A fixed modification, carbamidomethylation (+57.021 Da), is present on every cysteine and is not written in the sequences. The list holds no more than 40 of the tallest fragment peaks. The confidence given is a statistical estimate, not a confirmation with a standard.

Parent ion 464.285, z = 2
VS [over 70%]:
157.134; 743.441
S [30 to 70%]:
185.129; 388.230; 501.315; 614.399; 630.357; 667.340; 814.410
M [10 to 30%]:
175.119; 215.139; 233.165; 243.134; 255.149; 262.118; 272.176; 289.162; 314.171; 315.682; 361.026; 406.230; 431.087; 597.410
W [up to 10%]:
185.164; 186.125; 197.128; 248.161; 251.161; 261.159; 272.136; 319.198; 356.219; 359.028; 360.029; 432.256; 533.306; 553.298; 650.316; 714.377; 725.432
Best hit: ALEIIVNR
Confidence: very high, 99%
Chemical formula: C41H74N12O12
Calculated monoisotopic mass: 926.5549 Da
Intensity explained: 57%
Cleavages seen: 6 of 7
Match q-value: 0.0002
From protein: Small ribosomal subunit protein uS19 (rpsS, O66435)
Protein positions: 75-82
Species: Aquifex aeolicus
Order not shown by the fragments: A1-L2
Interpreted peaks: 743.441 [y6+]; 157.134 [a2+]; 501.315 [y4+]; 614.399 [y5+]; 185.129 [b2+]; 388.230 [y3+]; 314.171 [b3+]; 215.139 [int LE-CO]; 175.119 [y1+]; 289.162 [y2+]; 243.134 [int LE]; 725.432 [y6-H2O+]; 251.161 [y4++]; 272.136 [y2-NH3+]; 356.219 [int LEI]
Looks chimeric with: IFNFSATK (2+, m/z 464.25): 248.161 [y2+]; 261.159 [b2+]; 319.198 [y3+]; 406.230 [y4+]; 553.298 [y5+]; 667.340 [y6+]; 814.410 [y7+]

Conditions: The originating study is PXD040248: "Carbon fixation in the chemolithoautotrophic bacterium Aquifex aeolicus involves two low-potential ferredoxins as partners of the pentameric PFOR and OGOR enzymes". The sample analysed here came from Aquifex aeolicus. Proteins were digested with trypsin. Peptides were fragmented with HCD and the spectra were recorded on Q Exactive.